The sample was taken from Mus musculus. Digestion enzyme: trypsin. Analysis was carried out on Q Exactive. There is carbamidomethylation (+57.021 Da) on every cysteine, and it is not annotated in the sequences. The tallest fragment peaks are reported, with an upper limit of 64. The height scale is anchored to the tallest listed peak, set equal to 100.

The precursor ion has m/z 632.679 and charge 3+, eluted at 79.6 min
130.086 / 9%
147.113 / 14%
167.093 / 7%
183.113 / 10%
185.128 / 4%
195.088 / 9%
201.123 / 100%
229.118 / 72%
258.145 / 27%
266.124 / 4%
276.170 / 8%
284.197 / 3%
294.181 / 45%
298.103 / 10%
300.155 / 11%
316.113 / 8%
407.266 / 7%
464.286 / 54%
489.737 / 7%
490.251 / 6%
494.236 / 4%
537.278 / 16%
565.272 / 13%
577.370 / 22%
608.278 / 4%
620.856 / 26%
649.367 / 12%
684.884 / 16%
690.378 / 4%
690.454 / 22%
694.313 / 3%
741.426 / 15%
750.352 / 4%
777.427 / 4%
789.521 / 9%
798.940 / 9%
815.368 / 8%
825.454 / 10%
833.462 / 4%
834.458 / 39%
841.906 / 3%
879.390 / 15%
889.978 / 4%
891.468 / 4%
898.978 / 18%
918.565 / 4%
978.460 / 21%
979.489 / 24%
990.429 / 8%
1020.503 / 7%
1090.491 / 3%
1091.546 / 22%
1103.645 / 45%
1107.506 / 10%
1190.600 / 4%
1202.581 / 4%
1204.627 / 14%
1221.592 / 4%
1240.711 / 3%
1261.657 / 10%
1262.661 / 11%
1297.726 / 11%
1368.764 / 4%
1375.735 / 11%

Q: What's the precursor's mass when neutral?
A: 1895.015 Da, obtained as 3 × (m/z − 1.00728).

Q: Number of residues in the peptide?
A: Number of residues: 18.

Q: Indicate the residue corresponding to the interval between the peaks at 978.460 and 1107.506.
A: gap=129.046; residue=glutamate (E); residue mass=129.043

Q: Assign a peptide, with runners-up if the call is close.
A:
1) VEADLAGHGQEVLIGLFK, confident

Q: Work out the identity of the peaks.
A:
m/z 130.086: y1-NH3
m/z 147.113: y1
m/z 167.093: int. GH-CO
m/z 185.128: int. LA
m/z 195.088: int. GH
m/z 201.123: a2
m/z 229.118: b2
m/z 266.124: int. AGH
m/z 276.170: y2-H2O
m/z 284.197: int. LIG
m/z 294.181: y2
m/z 298.103: int. EAD-H2O
m/z 300.155: b3
m/z 316.113: int. EAD
m/z 407.266: y3
m/z 464.286: y4
m/z 489.737: b10 2+
m/z 577.370: y5
m/z 620.856: y11 2+
m/z 649.367: y12 2+
m/z 684.884: y13 2+
m/z 690.454: y6
m/z 741.426: y14 2+
m/z 789.521: y7
m/z 798.940: y15 2+
m/z 825.454: y16-H2O 2+
m/z 834.458: y16 2+
m/z 889.978: y17-H2O 2+
m/z 898.978: y17 2+
m/z 918.565: y8
m/z 978.460: b10
m/z 1103.645: y10
m/z 1107.506: b11
m/z 1240.711: y11
m/z 1297.726: y12
m/z 1368.764: y13

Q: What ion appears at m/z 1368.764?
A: The peak at m/z 1368.764 is the ion y13, which here means the last 13 residues (AGHGQEVLIGLFK), charge 1+.

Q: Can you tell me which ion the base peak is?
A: The signal at m/z 201.123 is annotated a2: the first 2 residues (VE), charge 1+, minus CO.